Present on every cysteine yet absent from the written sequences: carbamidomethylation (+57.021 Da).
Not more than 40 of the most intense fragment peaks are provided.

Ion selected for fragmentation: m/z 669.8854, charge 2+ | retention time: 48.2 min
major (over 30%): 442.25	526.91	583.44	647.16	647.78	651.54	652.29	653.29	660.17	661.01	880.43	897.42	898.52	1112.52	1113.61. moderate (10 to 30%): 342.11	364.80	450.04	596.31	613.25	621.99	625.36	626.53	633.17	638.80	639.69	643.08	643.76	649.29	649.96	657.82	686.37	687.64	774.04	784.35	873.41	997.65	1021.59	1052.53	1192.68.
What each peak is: {"442.25": "y4", "898.52": "y8", "450.04": "y8^2+", "997.65": "y9", "1112.52": "y10", "613.25": "y11^2+", "342.11": "b3", "897.42": "b8", "1192.68": "b11", "652.29": "b6-18", "784.35": "b7 or y7", "880.43": "b8-17 or y8-18", "661.01": "precursor-18^2+", "1113.61": "y10 iso1"}
Matches: {"ILDVNDNIPVVK": "firm, 99%"}
Mods: none
Formula: C60H103N15O19
Theoretical neutral mass: 1337.7555 Da
Protein: Desmoglein 3 (DSG2, A0A8C0SFV3)
Taxon: Canis lupus

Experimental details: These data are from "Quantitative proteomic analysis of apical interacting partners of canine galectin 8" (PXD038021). Biological source: Canis lupus familiaris. Digest: trypsin. For these measurements the instrument was LTQ Orbitrap Elite and fragmentation was done by CID. Fragments were measured at unit resolution, so match them within 0.5 m/z.